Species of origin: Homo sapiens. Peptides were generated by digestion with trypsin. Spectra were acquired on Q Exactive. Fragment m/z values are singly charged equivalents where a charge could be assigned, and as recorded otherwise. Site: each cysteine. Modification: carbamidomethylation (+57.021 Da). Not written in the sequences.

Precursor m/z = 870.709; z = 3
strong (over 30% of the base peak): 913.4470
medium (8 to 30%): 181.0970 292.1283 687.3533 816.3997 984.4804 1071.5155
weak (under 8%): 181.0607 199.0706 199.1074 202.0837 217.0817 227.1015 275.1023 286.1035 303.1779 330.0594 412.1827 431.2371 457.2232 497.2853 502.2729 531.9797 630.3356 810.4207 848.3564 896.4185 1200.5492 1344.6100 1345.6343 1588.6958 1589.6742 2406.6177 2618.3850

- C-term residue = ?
  Arginine, i.e. R.

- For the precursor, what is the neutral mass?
  A neutral mass of 2609.105 Da follows from (m/z − 1.00728) × 3.

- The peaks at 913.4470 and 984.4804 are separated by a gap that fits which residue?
  A residue mass of 71.0371, that of alanine (A), matches the observed gap of 71.0334.

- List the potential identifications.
  1) YQNSESGEKNEGSESAPEGQAQQR	probable, 90%

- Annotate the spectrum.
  {"y2": 303.1779, "y3": 431.2371, "y4": 502.2729, "y5": 630.3356, "y6": 687.3533, "y7": 816.3997, "y8": 913.4470, "y8²⁺": 457.2232, "y9": 984.4804, "y10": 1071.5155, "y11": 1200.5492, "y13": 1344.6100, "b2": 292.1283, "y8-NH3": 896.4185, "b2-NH3": 275.1023, "int SE-H2O": 199.0706, "int PE-CO": 199.1074, "int NS": 202.0837, "int SE": 217.0817, "int PE": 227.1015, "int PEGQ": 412.1827}